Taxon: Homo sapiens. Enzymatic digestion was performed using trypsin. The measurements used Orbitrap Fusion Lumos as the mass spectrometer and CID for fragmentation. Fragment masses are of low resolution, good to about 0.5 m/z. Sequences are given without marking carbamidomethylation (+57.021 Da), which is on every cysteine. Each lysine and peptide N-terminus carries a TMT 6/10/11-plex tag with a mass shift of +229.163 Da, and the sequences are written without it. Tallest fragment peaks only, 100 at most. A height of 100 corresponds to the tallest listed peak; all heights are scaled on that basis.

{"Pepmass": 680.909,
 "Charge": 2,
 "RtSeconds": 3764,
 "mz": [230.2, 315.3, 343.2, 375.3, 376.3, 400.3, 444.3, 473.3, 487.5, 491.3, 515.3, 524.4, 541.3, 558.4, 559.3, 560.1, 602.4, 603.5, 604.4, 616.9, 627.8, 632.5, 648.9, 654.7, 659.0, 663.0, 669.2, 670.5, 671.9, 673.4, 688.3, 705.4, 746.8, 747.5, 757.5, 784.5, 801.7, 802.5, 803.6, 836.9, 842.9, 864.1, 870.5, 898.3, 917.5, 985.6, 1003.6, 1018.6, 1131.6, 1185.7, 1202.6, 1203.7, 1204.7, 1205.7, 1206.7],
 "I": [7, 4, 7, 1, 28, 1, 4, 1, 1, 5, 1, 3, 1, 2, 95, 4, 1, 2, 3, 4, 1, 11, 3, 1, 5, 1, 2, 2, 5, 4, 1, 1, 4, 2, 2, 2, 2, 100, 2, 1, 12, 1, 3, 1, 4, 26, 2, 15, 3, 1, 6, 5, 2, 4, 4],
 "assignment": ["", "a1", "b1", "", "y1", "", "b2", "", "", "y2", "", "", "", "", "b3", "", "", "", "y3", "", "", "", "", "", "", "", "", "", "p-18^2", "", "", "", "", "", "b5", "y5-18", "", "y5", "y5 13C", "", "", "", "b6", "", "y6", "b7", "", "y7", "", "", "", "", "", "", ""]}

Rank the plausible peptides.
ITDPTIDK
Estimated confidence: 0.99